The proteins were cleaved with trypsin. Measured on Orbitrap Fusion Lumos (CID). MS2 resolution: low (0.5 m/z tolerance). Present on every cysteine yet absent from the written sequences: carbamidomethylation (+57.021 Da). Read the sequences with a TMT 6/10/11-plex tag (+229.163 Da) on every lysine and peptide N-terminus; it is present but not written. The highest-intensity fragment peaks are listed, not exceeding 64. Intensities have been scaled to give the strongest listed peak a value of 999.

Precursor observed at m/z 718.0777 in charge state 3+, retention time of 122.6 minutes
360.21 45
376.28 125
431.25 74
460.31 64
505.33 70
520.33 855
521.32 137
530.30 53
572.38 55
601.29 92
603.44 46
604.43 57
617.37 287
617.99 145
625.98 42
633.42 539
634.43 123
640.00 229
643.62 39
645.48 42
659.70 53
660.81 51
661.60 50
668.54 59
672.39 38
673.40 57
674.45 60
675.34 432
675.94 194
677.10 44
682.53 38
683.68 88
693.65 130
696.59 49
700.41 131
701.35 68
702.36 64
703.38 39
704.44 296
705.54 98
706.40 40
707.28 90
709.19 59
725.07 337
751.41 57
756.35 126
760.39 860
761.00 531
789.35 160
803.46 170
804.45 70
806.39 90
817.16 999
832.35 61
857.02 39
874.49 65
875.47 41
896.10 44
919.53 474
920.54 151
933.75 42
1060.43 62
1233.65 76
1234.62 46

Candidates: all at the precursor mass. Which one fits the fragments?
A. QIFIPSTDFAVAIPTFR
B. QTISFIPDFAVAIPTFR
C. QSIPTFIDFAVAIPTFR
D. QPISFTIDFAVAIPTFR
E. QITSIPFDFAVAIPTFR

Option B: QTISFIPDFAVAIPTFR.

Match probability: 99%
Ions assigned: 431.25 is a2; 520.33 is y4; 521.32 is y4 iso1; 572.38 is b3; 617.37 is y11++; 633.42 is y5; 634.43 is y5 iso1; 640.00 is b9++; 675.34 is b10++; 704.44 is y6; 705.54 is y6 iso1; 725.07 is b11++; 751.41 is b12-H2O++; 760.39 is b12++; 803.46 is y7; 804.45 is y7 iso1; 806.39 is b5; 817.16 is b13++; 874.49 is y8; 875.47 is y8 iso1; 919.53 is b6; 920.54 is b6 iso1; 1233.65 is y11; 1234.62 is y11 iso1